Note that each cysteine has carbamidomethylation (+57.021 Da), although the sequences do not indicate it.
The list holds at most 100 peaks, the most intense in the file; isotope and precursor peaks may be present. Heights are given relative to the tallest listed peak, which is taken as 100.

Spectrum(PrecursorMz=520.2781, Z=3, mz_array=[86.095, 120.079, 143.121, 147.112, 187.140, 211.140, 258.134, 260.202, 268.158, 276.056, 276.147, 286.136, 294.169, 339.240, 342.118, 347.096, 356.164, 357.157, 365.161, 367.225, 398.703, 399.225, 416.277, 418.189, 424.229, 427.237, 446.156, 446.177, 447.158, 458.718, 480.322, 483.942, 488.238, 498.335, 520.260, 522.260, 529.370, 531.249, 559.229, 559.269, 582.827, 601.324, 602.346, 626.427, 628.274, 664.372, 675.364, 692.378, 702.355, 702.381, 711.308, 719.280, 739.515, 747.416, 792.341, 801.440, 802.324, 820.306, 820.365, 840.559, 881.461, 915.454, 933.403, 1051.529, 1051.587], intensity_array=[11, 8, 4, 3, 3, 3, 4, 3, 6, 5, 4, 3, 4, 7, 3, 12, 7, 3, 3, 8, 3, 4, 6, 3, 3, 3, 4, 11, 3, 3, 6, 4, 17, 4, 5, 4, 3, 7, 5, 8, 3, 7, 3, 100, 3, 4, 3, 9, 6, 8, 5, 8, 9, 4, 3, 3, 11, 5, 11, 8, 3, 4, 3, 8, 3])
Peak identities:
| m/z | ion |
|---|---|
| 86.10 | immonium L/I |
| 147.11 | y1 |
| 347.10 | b3 |
| 399.23 | internal-DAVL |
| 446.18 | b4 |
| 529.37 | y5 |
| 626.43 | y6 |
| 719.28 | b6 |
| 739.52 | y7 |
| 802.32 | b7-H2O |
| 840.56 | y8 |
| 933.40 | b8 |
Proposed peptide: CDAVLCTLPLGVLK, 0.99
Calculated monoisotopic mass: 1557.8259 Da
Intensity explained: 41%
Bond coverage: 7 of 13
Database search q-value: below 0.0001
From protein: Lysine-specific histone demethylase 1A (KDM1A, O60341)
Location: 618-631
Observed mass: 1557.812 Da

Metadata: The sample under study is from Homo sapiens. Recorded for this sample: strain: 585A1 induced pluripotent stem cell line; material: cells. Cleavage enzyme: trypsin. Instrument | TripleTOF 5600.